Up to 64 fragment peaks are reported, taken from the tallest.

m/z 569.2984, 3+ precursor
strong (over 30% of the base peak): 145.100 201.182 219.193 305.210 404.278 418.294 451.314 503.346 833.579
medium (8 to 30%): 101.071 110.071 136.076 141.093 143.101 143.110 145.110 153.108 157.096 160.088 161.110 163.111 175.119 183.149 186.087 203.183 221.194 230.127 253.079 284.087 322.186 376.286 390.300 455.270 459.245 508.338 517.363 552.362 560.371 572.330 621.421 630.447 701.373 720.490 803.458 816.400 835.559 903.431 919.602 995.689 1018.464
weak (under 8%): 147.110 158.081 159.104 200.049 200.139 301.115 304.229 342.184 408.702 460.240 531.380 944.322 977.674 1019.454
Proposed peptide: [iTRAQ8plex]-VVGQDSN[Deamidated]EIHFR
Confidence in the match: confident, 99%
Modified residues: an iTRAQ 8-plex tag on the N-terminus and deamidation on N7
Chemical formula: C67[13C]7H116N21[15N]O24
Calculated mass: 1704.8738 Da
Error: -0.3 ppm
Share of listed intensity explained: 36%
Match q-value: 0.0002
Protein match: Small ubiquitin-related modifier (SUMO-1, C5I773)
Protein positions: 21-32
Measured neutral mass: 1704.873 Da
Order not fixed by the main ion series: none
Fragment ions: 101.071: Imm-Q, 110.071: Imm-H, 175.119: y_1, 230.127: y_3 2+, 301.115: internal GQD, 305.210: intact tag, 322.186: y_2, 342.184: y_5-H2O 2+, 376.286: a_1, 404.278: b_1, 408.702: y_6 2+, 459.245: y_3, 503.346: b_2, 560.371: b_3, 572.330: y_4, 701.373: y_5, 803.458: b_5, 816.400: y_6, 903.431: y_7, 1018.464: y_8

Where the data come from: Organism: Penaeus vannamei. Sample conditions: material: hepatopancreas; treatment: white spot syndrome virus infection; time: 12 h post infection. Proteins were cut into peptides with trypsin. Instrument: Q Exactive HF.